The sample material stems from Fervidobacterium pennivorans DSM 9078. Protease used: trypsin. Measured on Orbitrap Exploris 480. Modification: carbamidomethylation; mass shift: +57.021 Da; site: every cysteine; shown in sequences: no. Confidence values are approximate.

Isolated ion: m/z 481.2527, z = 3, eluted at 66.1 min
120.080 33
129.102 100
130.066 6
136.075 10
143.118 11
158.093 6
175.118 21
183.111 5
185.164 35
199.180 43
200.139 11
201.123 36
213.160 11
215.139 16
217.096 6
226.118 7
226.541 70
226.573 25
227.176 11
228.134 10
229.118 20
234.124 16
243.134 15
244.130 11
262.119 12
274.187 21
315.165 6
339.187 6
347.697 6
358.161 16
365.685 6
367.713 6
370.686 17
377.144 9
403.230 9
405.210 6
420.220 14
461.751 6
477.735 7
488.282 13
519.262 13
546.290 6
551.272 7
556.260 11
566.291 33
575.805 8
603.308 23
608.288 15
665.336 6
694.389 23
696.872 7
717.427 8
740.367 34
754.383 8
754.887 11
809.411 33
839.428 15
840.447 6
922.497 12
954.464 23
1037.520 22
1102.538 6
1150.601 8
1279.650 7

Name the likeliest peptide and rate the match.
{"LLNFDVHDELAR": "near certain"}

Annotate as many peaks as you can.
175.12 is y1 | 740.37 is y6 | 370.69 is y6^2+ | 551.27 is y9^2+ | 608.29 is y10^2+ | 227.18 is b2 | 488.28 is b4 | 603.31 is b5 | 839.43 is b7 | 420.22 is b7^2+ | 954.46 is b8 | 477.74 is b8^2+ | 158.09 is y1-NH3 | 199.18 is a2 | 358.16 is int DEL | 377.14 is int NFD | 120.08 is imm(F)